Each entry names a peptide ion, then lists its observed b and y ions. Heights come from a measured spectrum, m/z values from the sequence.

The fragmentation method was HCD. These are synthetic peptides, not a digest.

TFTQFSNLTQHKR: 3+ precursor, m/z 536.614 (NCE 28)
175.119, 453 (y1)
220.640, 35 (y3^2)
249.123, 2058 (b2)
284.669, 29 (y4^2)
303.214, 238 (y2)
335.193, 157 (y5^2)
350.171, 261 (b3)
391.735, 108 (y6^2)
440.273, 374 (y3)
448.757, 195 (y7^2)
478.230, 63 (b4)
492.273, 1029 (y8^2)
565.807, 3381 (y9^2)
568.331, 402 (y4)
625.298, 32 (b5)
629.836, 1616 (y10^2)
669.379, 629 (y5)
680.360, 10000 (y11^2)
717.362, 15 (b12^2)
753.894, 493 (y12^2)
782.463, 171 (y6)
896.506, 190 (y7)
939.457, 16 (b8)
983.538, 349 (y8)
1130.607, 401 (y9)
1258.665, 12 (y10)

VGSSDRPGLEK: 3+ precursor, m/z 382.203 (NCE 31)
147.113, 2917 (y1)
157.097, 1337 (b2)
276.155, 837 (y2)
350.175, 607 (b7^2)
451.241, 1608 (y8^2)
494.757, 2437 (y9^2)
523.267, 10000 (y10^2)
543.314, 656 (y5)
901.474, 966 (y8)

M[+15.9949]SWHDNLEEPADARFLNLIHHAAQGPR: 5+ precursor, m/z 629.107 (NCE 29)
175.119, 137 (y1)
235.075, 138 (b2)
272.172, 53 (y2)
329.193, 116 (y3)
337.124, 78 (b5^2)
368.696, 1086 (y7^2)
394.145, 701 (b6^2)
421.154, 98 (b3)
437.226, 919 (y8^2)
450.687, 496 (b7^2)
457.252, 170 (y4)
493.768, 147 (y9^2)
515.208, 768 (b8^2)
528.289, 579 (y5)
543.974, 54 (y14^3)
550.310, 89 (y10^2)
558.213, 68 (b4)
567.653, 3196 (y15^3)
579.730, 233 (b9^2)
599.326, 1260 (y6)
605.996, 579 (y16^3)
607.331, 260 (y11^2)
629.675, 1449 (y17^3)
662.026, 10000 (y18^3)
673.240, 182 (b5)
705.040, 2864 (y19^3)
736.385, 1265 (y7)
748.054, 2108 (y20^3)
785.749, 205 (y21^3)
787.283, 1200 (b6)
823.763, 93 (y22^3)
873.444, 534 (y8)
900.367, 859 (b7)
992.535, 117 (y18^2)
1029.409, 543 (b8)
1158.452, 378 (b9)

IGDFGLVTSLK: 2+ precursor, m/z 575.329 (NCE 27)
147.113, 594 (y1)
171.113, 3311 (b2)
260.197, 318 (y2)
286.140, 5576 (b3)
330.718, 14 (y6^2)
347.229, 1033 (y3)
432.763, 390 (y8^2)
433.208, 905 (b4)
448.277, 2563 (y4)
490.230, 875 (b5)
518.787, 98 (y10^2)
547.345, 3018 (y5)
603.314, 583 (b6)
660.429, 1581 (y6)
702.382, 353 (b7)
717.451, 8213 (y7)
803.430, 105 (b8)
864.519, 3816 (y8)
890.462, 124 (b9)
979.546, 4875 (y9)
1003.546, 41 (b10)
1036.567, 10000 (y10)

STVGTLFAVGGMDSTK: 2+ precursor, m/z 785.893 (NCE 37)
147.113, 1033 (y1)
189.087, 2590 (b2)
248.160, 1697 (y2)
288.155, 114 (b3)
335.193, 3772 (y3)
345.177, 358 (b4)
446.225, 406 (b5)
450.219, 2708 (y4)
559.309, 161 (b6)
581.260, 1226 (y5)
638.281, 2886 (y6)
695.303, 10000 (y7)
794.371, 5273 (y8)
865.408, 5098 (y9)
1012.477, 5552 (y10)
1125.561, 1647 (y11)
1226.609, 599 (y12)
1283.630, 1342 (y13)
1382.698, 231 (y14)

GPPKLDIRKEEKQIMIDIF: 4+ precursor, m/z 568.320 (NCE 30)
155.081, 1022 (b2)
166.086, 10000 (y1)
252.134, 129 (b3)
279.170, 473 (y2)
380.229, 146 (b4)
439.266, 86 (b8^2)
493.313, 150 (b5)
507.281, 111 (y4)
507.291, 111 (b13^3)
544.986, 468 (b14^3)
567.835, 78 (b10^2)
588.666, 1233 (b15^3)
608.340, 2600 (b6)
626.361, 1179 (b16^3)
632.356, 105 (b11^2)
664.703, 8179 (b17^3)
696.404, 342 (b12^2)
702.398, 1550 (b18^3)
721.424, 146 (b7)
760.433, 264 (b13^2)
816.975, 725 (b14^2)
882.495, 560 (b15^2)
939.037, 361 (b16^2)
996.551, 1371 (b17^2)

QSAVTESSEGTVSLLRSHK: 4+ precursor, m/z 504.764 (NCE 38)
147.113, 3596 (y1)
216.098, 2622 (b2)
284.172, 852 (y2)
287.135, 3433 (b3)
371.204, 932 (y3)
386.203, 2820 (b4)
420.756, 2842 (y7^2)
470.290, 1622 (y8^2)
487.251, 1296 (b5)
520.814, 470 (y9^2)
527.305, 1954 (y4)
549.325, 5811 (y10^2)
613.846, 2211 (y11^2)
640.389, 3403 (y5)
657.362, 1252 (y12^2)
700.878, 438 (y13^2)
753.473, 3015 (y6)
840.505, 10000 (y7)
939.573, 1998 (y8)
1040.621, 336 (y9)
1097.643, 1327 (y10)

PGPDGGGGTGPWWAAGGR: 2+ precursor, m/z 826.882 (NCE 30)
155.081, 2668 (b2)
175.119, 1893 (y1)
232.140, 1404 (y2)
252.134, 668 (b3)
289.162, 3167 (y3)
360.199, 4810 (y4)
367.161, 8149 (b4)
424.183, 753 (b5)
431.236, 5112 (y5)
617.315, 3567 (y6)
696.295, 1165 (b9)
749.845, 10000 (y16^2)
753.316, 760 (b10)
778.355, 5918 (y17^2)
900.448, 3716 (y8)
957.469, 6123 (y9)
1058.517, 1820 (y10)
1115.538, 2314 (y11)
1172.560, 2428 (y12)
1222.528, 635 (b13)
1229.581, 2915 (y13)
1286.603, 8472 (y14)
1364.602, 831 (b15)
1401.629, 2106 (y15)
1498.682, 896 (y16)
1555.704, 1128 (y17)

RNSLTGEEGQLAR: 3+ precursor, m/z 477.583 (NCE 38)
175.119, 3406 (y1)
180.124, 79 (y3^2)
246.156, 3750 (y2)
271.151, 925 (b2)
286.661, 442 (b5^2)
315.172, 131 (b6^2)
358.183, 5283 (b3)
359.240, 3816 (y3)
471.267, 3772 (b4)
487.299, 1528 (y4)
537.283, 197 (y10^2)
544.320, 10000 (y5)
572.315, 2308 (b5)
629.337, 4070 (b6)
673.363, 4907 (y6)
758.379, 3582 (b7)
802.405, 621 (y7)
859.427, 2251 (y8)
887.422, 431 (b8)
944.443, 302 (b9)
960.474, 501 (y9)
1072.502, 202 (b10)

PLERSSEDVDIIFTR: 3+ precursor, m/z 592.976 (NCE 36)
175.119, 2883 (y1)
211.144, 1020 (b2)
276.167, 1193 (y2)
340.187, 242 (b3)
400.201, 294 (b7^2)
423.235, 6558 (y3)
457.714, 5127 (b8^2)
496.288, 282 (b4)
507.249, 201 (b9^2)
536.319, 9746 (y4)
564.762, 1992 (b10^2)
583.320, 188 (b5)
649.403, 5859 (y5)
670.352, 250 (b6)
719.370, 901 (y12^2)
764.430, 6924 (y6)
783.892, 1611 (y13^2)
799.394, 1357 (b7)
840.434, 2944 (y14^2)
863.499, 1338 (y7)
914.421, 10000 (b8)
978.525, 683 (y8)
1013.490, 847 (b9)
1128.517, 6865 (b10)
1241.601, 482 (b11)
1281.632, 146 (y11)

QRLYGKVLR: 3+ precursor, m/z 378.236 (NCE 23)
175.119, 3623 (y1)
194.139, 986 (y3^2)
258.187, 1030 (y4^2)
285.167, 708 (b2)
286.698, 1526 (y5^2)
288.203, 4795 (y2)
368.229, 656 (y6^2)
373.719, 1034 (b6^2)
387.271, 10000 (y3)
398.251, 2189 (b3)
423.253, 1616 (b7^2)
479.795, 956 (b8^2)
502.822, 684 (y8^2)
515.366, 724 (y4)
561.314, 2654 (b4)
572.388, 2512 (y5)
618.336, 4307 (b5)
746.431, 1263 (b6)

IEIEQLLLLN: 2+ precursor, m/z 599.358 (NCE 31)
133.061, 9668 (y1)
246.145, 5884 (y2)
359.229, 562 (y3)
485.261, 853 (b4)
613.319, 4434 (b5)
726.403, 8154 (b6)
839.487, 5635 (b7)
952.571, 1693 (b8)
955.582, 10000 (y8)